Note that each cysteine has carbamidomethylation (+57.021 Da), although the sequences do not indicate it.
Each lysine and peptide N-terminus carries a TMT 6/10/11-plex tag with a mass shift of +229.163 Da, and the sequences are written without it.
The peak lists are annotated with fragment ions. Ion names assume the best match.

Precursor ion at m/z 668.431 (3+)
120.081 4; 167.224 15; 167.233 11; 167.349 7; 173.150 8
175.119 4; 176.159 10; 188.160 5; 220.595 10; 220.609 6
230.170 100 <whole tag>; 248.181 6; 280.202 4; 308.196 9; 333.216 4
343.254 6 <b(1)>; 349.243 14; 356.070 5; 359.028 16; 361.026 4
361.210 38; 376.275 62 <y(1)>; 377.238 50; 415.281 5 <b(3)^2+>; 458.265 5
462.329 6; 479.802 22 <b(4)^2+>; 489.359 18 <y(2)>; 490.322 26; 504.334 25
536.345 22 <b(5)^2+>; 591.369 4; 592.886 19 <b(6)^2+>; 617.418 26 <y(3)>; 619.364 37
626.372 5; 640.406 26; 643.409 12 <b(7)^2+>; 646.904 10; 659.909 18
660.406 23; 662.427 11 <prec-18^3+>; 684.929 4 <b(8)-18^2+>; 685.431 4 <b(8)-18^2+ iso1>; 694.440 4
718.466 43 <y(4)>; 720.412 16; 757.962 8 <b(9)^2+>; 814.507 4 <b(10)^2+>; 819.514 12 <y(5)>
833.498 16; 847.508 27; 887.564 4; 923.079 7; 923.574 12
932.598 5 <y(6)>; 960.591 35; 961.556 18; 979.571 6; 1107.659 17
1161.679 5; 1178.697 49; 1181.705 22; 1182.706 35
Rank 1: LKEELLTTQLK (confidence 99%)
Chemical formula: C83[13C]12H166N17[15N]3O25
Theoretical neutral mass: 2002.2647 Da
Bonds covered: 9 of 10
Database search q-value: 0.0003
Likely co-fragmented peptide: FLETLQK, charge 2, m/z 668.92; its peaks: b(2) 490.322, y(2) 504.334, b(3) 619.364, b(4) 720.412, b(5) 833.498, y(5) 847.508, y(6) 960.591, b(6) 961.556

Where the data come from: The sample under study is from Oceanidesulfovibrio marinus. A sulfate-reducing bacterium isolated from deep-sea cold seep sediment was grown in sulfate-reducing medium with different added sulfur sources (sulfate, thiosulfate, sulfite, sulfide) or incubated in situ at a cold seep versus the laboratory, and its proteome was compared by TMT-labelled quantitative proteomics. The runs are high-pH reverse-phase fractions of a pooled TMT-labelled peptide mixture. The sample: run type: fraction series; strain: CS1; material: cells. Digestion was done with trypsin. The instrument in this experiment was Q Exactive Plus; ions were fragmented by HCD.